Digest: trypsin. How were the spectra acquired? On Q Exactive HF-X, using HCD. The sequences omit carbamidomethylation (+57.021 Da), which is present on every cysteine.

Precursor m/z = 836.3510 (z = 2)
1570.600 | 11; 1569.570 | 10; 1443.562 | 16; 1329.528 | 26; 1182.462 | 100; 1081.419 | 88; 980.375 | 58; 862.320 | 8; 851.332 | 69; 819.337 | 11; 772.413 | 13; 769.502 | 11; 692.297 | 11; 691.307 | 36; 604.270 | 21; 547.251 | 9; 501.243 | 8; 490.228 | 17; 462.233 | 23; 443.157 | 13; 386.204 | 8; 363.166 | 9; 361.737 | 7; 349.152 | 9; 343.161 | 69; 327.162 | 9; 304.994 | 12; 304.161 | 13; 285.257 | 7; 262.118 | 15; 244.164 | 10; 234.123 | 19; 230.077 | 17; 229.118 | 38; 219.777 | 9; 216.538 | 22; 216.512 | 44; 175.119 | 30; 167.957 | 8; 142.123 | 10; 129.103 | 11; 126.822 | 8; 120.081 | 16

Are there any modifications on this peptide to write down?
None.

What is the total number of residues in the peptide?
14 residues.

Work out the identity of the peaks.
y1	175.119
y2	304.161
y4	547.251
y5	604.270
y6	691.307
y7	851.332
y8	980.375
y9	1081.419
y10	1182.462
y11	1329.528
y12	1443.562
b2	229.118
b3	343.161
b4	490.228
a4	462.233
int. DN	230.077
int. NF-CO	234.123
int. NF	262.118
int. NFT	363.166
Imm-F	120.081

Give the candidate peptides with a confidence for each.
IDNFTTECSGNEER - 0.99

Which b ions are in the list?
b2, b3 and b4.

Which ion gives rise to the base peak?
At m/z 1182.462: y10, corresponding to the last 10 residues (TTECSGNEER), charge 1+.

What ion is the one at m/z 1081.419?
m/z 1081.419, ion y9, the last 9 residues (TECSGNEER), charge 1+.